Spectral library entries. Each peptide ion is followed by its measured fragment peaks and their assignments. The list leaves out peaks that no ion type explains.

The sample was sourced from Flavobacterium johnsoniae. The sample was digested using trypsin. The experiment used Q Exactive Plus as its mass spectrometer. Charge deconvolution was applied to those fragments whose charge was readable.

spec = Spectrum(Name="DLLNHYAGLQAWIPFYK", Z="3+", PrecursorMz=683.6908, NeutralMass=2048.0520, ions=[(143.118, 3.7, "GL-CO internal"), (147.112, 3.2, "y1+"), (159.092, 19.0, "imm(W)"), (171.112, 1.4, "GL internal"), (183.149, 3.2, "IP-CO internal"), (201.124, 16.5, "a2+"), (211.144, 2.0, "IP internal"), (217.134, 5.6, "PF-CO internal"), (229.118, 5.4, "b2+"), (242.150, 2.0, "LQ internal"), (245.129, 12.5, "PF internal"), (258.124, 8.0, "AW internal"), (292.166, 3.7, "y2-H2O+"), (310.176, 23.9, "y2+"), (358.211, 1.3, "IPF internal"), (365.194, 1.6, "LNH internal"), (386.179, 2.2, "QAW internal"), (408.191, 9.5, "PFY internal"), (457.243, 4.7, "y3+"), (499.253, 1.3, "b9++"), (528.253, 1.6, "LNHY internal"), (536.287, 1.6, "y4-H2O+"), (554.297, 100.0, "y4+"), (565.311, 3.1, "a5+"), (593.305, 4.0, "b5+"), (667.378, 14.6, "y5+"), (728.369, 2.5, "a6+"), (739.332, 2.0, "b6-NH3+"), (756.366, 12.6, "b6+"), (827.403, 10.8, "b7+"), (853.454, 13.8, "y6+"), (856.427, 1.8, "a8+"), (867.401, 1.5, "b8-NH3+"), (884.425, 48.6, "b8+"), (924.496, 19.4, "y7+"), (969.515, 6.0, "a9+"), (997.512, 24.9, "b9+"), (1035.531, 3.9, "y8-NH3+"), (1125.571, 3.7, "b10+"), (1196.609, 12.4, "b11+")])
Posterior probability: 99%

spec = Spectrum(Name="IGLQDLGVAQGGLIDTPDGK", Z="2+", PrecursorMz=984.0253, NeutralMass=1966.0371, ions=[(143.117, 5.9, "a2+"), (147.113, 15.4, "y1+"), (204.134, 17.1, "y2+"), (242.151, 9.7, "LQ internal"), (244.093, 15.4, "QD internal"), (284.198, 9.3, "b3+"), (299.171, 8.2, "GLQ internal"), (319.161, 5.7, "y3+"), (357.177, 13.0, "LQD internal"), (398.205, 14.2, "y4-H2O+"), (412.256, 6.9, "b4+"), (414.199, 18.6, "GLQD internal"), (416.214, 71.8, "y4+"), (509.270, 10.7, "b5-H2O+"), (517.263, 57.2, "y5+"), (527.282, 26.4, "b5+"), (632.288, 26.4, "y6+"), (697.388, 12.3, "b7+"), (745.368, 20.6, "y7+"), (796.451, 7.4, "b8+"), (915.478, 15.1, "y9+"), (972.493, 59.0, "y10+"), (1100.548, 21.6, "y11+"), (1171.597, 100.0, "y12+"), (1270.675, 18.9, "y13+"), (1327.676, 82.5, "y14+"), (1440.771, 11.4, "y15+"), (1555.793, 12.0, "y16+")])
Posterior probability: 99%

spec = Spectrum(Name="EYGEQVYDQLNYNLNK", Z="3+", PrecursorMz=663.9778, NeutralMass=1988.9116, ions=[(147.112, 45.3, "y1+"), (261.156, 24.0, "y2+"), (265.117, 35.2, "a2+"), (275.104, 17.5, "b2-H2O+"), (315.130, 16.2, "GEQ internal"), (461.168, 17.1, "b4-H2O+"), (488.284, 18.7, "y4+"), (589.227, 17.3, "b5-H2O+"), (607.240, 21.6, "b5+"), (651.344, 60.4, "y5+"), (706.301, 28.2, "b6+"), (765.388, 100.0, "y6+"), (878.466, 26.9, "y7+"), (1121.560, 18.8, "y9+")])
Posterior probability: 99%

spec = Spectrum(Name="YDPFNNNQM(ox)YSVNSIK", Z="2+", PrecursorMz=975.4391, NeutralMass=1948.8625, ions=[(136.076, 26.4, "imm(Y)"), (147.112, 24.5, "y1+"), (217.134, 29.1, "PF-CO internal"), (245.129, 17.8, "PF internal"), (279.098, 5.1, "b2+"), (347.228, 12.4, "y3+"), (359.172, 17.5, "PFN internal"), (360.157, 5.1, "DPF internal"), (376.148, 7.2, "b3+"), (444.245, 8.6, "y4-NH3+"), (461.274, 32.6, "y4+"), (473.212, 8.7, "PFNN internal"), (560.344, 13.8, "y5+"), (647.373, 46.0, "y6+"), (787.882, 6.3, "y13++"), (810.434, 19.4, "y7+"), (893.473, 6.5, "y8-CH4SO+"), (1085.526, 12.0, "y9+"), (1199.573, 11.1, "y10+"), (1313.605, 11.5, "y11+"), (1363.663, 25.5, "y12-CH4SO+"), (1427.666, 17.1, "y12+"), (1557.683, 6.0, "y13-NH3+"), (1654.751, 47.9, "y14-NH3+"), (1671.782, 100.0, "y14+")])
Posterior probability: 99%